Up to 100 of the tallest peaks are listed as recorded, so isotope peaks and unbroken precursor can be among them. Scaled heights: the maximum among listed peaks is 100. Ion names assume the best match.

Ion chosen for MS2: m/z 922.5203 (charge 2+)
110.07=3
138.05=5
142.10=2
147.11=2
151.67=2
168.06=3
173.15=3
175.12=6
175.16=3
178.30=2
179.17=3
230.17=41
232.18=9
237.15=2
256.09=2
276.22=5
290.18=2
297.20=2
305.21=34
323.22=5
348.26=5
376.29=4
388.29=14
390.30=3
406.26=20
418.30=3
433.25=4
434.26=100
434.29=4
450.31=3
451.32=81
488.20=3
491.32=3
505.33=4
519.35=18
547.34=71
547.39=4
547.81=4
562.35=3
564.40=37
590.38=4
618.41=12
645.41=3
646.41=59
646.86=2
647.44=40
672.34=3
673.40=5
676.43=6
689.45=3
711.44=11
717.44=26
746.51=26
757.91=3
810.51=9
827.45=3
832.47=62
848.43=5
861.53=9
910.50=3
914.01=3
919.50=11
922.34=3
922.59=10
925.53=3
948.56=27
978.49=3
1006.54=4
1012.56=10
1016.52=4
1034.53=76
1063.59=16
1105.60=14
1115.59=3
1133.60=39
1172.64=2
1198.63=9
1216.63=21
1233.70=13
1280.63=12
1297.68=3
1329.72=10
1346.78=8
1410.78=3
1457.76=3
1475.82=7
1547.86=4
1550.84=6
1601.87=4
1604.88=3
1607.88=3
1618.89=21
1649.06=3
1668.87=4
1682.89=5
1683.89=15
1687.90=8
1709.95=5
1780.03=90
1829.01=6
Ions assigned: 434.26 b1, 451.32 y1, 1034.53 b7, 547.34 b2, 832.47 b5, 646.41 b3, 647.44 y3-CH4SO, 1133.60 b8, 564.40 y2, 305.21 intact tag, 948.56 y6-CH4SO, 717.44 b4, 746.51 y4-CH4SO, 1216.63 b9-CH4SO, 406.26 a1, 519.35 a2, 1063.59 y7-CH4SO, 1105.60 a8, 1233.70 y9-CH4SO, 1280.63 b9, 618.41 a3, 711.44 y3, 919.50 b6, 1012.56 y6, 1329.72 b10-CH4SO, 861.53 y5-CH4SO, 810.51 y4, 1198.63 y8, 1346.78 y10-CH4SO, 1016.52 b7-H2O, 1006.54 a7, 434.29 y1-NH3, 1410.78 y10, 1115.59 b8-H2O, 914.01 precursor-NH3^2, 689.45 a4, 925.53 y5
Hits:
1. (tmtpro)-EIVADSDVM(ox)LK(tmtpro), 99%
Modified residues: a TMTpro tag on the N-terminus, oxidation on M9 and a TMTpro tag on K11
Calculated mass: 1843.0258 Da
Precursor error: +0.1 ppm
Intensity explained: 69%
Bond coverage: 10 of 10
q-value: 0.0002

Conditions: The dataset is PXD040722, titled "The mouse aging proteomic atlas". Species sampled: Mus musculus. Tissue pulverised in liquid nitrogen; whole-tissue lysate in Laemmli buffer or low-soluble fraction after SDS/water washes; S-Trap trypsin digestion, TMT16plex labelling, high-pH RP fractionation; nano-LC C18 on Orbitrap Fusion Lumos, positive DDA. Recorded for this sample: strain: C57BL/6J; genotype: wild type; mixed in run: ages 6, 15, 24 and 30 months. Enzyme used for proteolysis: trypsin. Run on Orbitrap Fusion Lumos.